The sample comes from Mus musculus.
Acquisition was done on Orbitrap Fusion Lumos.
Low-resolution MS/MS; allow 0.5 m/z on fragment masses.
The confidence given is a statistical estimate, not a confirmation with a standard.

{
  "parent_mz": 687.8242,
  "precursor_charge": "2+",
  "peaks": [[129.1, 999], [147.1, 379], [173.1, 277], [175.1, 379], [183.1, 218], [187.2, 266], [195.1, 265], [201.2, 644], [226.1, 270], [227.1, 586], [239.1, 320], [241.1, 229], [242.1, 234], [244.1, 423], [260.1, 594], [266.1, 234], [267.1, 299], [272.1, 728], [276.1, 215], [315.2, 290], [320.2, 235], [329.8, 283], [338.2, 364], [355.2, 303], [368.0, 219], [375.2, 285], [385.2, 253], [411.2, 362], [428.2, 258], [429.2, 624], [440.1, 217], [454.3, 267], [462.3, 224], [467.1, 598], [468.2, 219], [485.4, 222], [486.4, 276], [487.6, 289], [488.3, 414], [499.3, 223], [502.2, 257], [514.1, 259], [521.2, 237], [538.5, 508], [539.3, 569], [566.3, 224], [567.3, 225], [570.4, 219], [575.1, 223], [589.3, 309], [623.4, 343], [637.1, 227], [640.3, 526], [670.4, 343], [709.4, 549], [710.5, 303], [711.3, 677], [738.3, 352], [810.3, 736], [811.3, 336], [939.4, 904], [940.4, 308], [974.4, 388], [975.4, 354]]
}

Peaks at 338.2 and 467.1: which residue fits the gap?
The interval measures 128.9 and matches glutamate (E), residue mass 129.0.

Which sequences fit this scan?
VTHEVAGELS(ph)PR - confident

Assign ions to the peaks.
a2 173.1, y1 175.1, b2-H2O 183.1, b2 201.2, y2 272.1, b3-H2O 320.2, b3 338.2, y4-H3PO4 454.3, b4 467.1, b4 iso1 468.2, b5 566.3, y11-H3PO4 2+ 589.3, y6-H3PO4 640.3, y7-H3PO4 711.3, y6 738.3, y8-H3PO4 810.3, y8-H3PO4 iso1 811.3, y9-H3PO4 939.4, y9-H3PO4 iso1 940.4

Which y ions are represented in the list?
y1, y2 and y6.

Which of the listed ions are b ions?
b2, b3, b4 and b5.

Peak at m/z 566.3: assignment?
The ion observed at m/z 566.3 is b5. It represents the first 5 residues (VTHEV), charge 1+.

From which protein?
Inactive tyrosine-protein kinase PEAK1 (Peak1, Q69Z38), residues 1041 to 1052.